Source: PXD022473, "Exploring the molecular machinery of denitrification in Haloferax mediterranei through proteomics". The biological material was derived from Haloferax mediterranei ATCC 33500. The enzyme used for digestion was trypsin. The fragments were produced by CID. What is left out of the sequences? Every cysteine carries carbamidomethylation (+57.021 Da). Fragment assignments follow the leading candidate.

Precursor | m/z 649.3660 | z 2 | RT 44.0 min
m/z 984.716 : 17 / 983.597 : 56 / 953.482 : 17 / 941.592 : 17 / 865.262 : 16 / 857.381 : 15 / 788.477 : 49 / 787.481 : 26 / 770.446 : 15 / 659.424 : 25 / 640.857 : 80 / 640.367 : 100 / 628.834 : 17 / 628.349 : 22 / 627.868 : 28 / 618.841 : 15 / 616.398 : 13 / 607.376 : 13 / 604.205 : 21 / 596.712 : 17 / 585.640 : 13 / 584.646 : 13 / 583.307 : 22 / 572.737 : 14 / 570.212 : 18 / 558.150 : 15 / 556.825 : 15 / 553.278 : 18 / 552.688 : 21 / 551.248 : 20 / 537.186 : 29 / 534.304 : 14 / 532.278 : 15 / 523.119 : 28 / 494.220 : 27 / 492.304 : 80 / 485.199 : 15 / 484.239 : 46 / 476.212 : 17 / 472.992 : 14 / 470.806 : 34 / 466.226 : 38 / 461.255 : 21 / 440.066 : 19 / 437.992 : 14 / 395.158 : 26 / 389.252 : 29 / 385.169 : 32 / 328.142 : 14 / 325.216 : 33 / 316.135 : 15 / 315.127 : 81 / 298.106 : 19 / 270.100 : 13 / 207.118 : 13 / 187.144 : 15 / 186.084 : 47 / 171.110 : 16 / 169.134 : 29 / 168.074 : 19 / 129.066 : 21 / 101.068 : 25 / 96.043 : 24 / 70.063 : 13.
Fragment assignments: {"y3": 389.252, "y5": 659.424, "y7": 787.481, "y9": 983.597, "y9²⁺": 492.304, "y10²⁺": 556.825, "b2": 186.084, "b3": 315.127, "y7-NH3": 770.446, "b2-H2O": 168.074, "b3-NH3": 298.106, "b4-NH3": 395.158, "b5-NH3": 494.220, "b6-NH3": 551.248, "parent-H2O²⁺": 640.367, "parent-NH3²⁺": 640.857, "int GA": 129.066, "imm(P)": 70.063}
Best match: QGEPVGAK[+43.0058]VTLR
P(correct): 40%
Other contenders: nothing close
Observed mass: 1296.717 Da